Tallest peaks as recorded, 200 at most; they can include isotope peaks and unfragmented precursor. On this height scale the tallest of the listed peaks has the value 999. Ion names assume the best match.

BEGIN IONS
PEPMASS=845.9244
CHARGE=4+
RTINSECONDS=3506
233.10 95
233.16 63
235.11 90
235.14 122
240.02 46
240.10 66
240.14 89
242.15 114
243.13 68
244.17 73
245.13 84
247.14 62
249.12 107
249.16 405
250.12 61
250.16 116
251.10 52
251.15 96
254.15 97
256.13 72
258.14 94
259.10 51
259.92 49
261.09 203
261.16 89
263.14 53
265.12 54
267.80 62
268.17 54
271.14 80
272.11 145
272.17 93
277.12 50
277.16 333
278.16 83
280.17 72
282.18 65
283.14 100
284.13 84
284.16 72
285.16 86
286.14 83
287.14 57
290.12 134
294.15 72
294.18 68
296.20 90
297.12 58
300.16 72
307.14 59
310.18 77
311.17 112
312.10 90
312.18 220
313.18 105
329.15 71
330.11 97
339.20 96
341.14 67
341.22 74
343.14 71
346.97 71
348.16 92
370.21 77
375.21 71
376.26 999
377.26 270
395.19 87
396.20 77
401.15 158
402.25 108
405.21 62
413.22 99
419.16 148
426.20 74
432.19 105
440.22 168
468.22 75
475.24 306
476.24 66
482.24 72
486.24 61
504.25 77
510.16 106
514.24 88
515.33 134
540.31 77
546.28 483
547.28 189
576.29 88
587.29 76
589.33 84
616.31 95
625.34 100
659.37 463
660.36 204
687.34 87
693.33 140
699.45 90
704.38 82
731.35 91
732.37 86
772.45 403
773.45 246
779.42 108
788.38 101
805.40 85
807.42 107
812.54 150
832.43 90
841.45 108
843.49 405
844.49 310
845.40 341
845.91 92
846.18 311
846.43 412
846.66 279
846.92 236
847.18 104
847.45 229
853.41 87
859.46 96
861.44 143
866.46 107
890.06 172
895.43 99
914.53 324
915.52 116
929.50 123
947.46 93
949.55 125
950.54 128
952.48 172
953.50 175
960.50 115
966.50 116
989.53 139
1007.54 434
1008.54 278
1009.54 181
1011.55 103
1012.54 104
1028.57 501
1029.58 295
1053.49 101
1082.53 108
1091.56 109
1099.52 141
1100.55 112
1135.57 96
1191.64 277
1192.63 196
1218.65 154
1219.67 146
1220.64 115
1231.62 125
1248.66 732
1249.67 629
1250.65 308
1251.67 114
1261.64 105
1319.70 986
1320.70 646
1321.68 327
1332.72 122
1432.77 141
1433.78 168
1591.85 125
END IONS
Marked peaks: 233.10 int ME-CO | 235.11 int AY | 235.14 int YV-CO | 242.15 int IAG | 243.13 int IE | 249.16 a2 | 250.16 a2+i | 261.09 int ME | 263.14 int YV | 271.14 int VNG | 272.11 int SAM-H2O | 277.16 b2 | 285.16 int NGI | 290.12 int SAM | 300.16 int GIE | 312.18 y2 | 313.18 y2+i | 348.16 int EFA | 370.21 int NAAL | 419.16 int SAME | 426.20 int YYV | 440.22 b3 | 475.24 y3 | 476.24 y3+i | 546.28 y4 | 547.28 y4+i | 616.31 y11-NH3^2 | 659.37 y5 | 693.33 b6-NH3 | 772.45 y6 | 773.45 y6+i | 843.49 y7 | 844.49 y7+i | 853.41 y24^3 | 861.44 y16^2 | 914.53 y8 | 952.48 b8 | 1011.55 y9-NH3 | 1012.54 y9-NH3+i | 1028.57 y9 | 1029.58 y9+i | 1082.53 b9-NH3 | 1191.64 y10 | 1192.63 y10+i | 1231.62 y11-NH3 | 1248.66 y11 | 1249.67 y11+i | 1319.70 y12 | 1320.70 y12+i | 1432.77 y13 | 1433.78 y13+i
Leading candidate: LYYVNGIEFAASAMEMSAIAGYNAALLAYHR (0.99)
Molecular formula: C154H230N38O44S2
Explained intensity: 45%
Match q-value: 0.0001
Species: Cavia porcellus

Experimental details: The study covers Rattus norvegicus and Cavia porcellus. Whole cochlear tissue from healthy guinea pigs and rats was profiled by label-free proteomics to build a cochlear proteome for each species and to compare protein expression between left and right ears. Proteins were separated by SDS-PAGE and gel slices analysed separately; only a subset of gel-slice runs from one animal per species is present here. Sample details: run type: fraction series; material: cochlea (whole tissue); health: healthy; extract: SDS-PAGE in-gel trypsin digest; fraction: gel slice 4. Enzyme: trypsin. Spectra were acquired by HCD fragmentation; the instrument was Q Exactive.